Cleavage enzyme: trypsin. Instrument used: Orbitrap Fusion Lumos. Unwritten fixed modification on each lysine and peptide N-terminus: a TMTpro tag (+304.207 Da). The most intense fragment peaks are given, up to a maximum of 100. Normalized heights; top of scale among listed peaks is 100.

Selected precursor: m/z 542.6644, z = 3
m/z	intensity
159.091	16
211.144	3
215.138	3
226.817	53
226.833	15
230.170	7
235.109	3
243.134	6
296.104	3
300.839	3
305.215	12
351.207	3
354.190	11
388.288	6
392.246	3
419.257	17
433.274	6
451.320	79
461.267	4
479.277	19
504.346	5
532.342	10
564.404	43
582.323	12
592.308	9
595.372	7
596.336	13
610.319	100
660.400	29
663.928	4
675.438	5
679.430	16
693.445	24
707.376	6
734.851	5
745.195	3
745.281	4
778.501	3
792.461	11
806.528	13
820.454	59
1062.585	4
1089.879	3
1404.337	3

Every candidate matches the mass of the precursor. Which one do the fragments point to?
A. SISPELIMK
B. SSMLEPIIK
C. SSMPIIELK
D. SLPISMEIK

Option C, SSMPIIELK.

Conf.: confident, 99%
Fragment matches:
211.144 int. PI
215.138 int. IE-CO
243.134 int. IE
305.215 cleaved tag
392.246 b1
451.320 y1
461.267 b2-H2O
479.277 b2
564.404 y2
582.323 a3
592.308 b3-H2O
610.319 b3
675.438 y3-H2O
693.445 y3
707.376 b4
792.461 a5
806.528 y4
820.454 b5
1062.585 b7